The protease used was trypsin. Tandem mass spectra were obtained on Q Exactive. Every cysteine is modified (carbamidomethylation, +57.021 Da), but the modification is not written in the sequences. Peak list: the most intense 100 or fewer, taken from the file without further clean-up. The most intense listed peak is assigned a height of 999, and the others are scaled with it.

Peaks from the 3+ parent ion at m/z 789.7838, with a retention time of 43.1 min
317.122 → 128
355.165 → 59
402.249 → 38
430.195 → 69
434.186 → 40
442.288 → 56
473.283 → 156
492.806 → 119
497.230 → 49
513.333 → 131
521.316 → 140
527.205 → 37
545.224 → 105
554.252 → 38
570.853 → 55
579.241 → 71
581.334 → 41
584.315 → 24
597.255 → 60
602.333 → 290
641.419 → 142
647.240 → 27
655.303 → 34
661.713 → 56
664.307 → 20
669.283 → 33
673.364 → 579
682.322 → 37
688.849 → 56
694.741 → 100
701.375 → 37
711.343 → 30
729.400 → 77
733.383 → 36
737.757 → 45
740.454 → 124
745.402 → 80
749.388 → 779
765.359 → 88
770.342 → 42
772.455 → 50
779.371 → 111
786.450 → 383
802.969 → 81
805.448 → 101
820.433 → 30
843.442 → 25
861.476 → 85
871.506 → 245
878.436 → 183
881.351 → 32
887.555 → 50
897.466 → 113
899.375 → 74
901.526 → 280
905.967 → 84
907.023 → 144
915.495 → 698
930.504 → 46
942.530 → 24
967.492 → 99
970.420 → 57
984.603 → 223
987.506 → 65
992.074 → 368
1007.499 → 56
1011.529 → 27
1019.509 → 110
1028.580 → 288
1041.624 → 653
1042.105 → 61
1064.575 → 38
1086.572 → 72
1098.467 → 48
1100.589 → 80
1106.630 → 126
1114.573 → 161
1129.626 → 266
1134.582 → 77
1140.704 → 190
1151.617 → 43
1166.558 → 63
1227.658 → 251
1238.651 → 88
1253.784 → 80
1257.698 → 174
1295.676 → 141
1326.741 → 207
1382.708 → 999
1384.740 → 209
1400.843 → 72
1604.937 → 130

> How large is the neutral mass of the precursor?
Using (m/z − 1.00728) × 3, the mass is 2366.330 Da.

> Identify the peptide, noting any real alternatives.
GVEVGLAHGFFLVGPFVKAGPLR
Match confidence: 0.99
Next best: none in contention

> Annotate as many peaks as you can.
y4 at 442.288, y6 +KA at 641.419, y8 +FV at 887.555, y9 +P at 984.603, y9++ at 492.806, y10 +G at 1041.624, y10++ at 521.316, y11 +V at 1140.704, y11++ at 570.853, y12 +L at 1253.784, y13 +F at 1400.843, y15 +GF at 1604.937, y15++ at 802.969, y16++ +H at 871.506, y17++ +A at 907.023, y19++ +GL at 992.074, y20+++ +V at 694.741, y21+++ +E at 737.757, b9 at 820.433, b10 +F at 967.492, b11 +F at 1114.573, b12 +L at 1227.658, b13 +V at 1326.741, b8-H2O at 745.402, b16-H2O++ at 805.448, a11 at 1086.572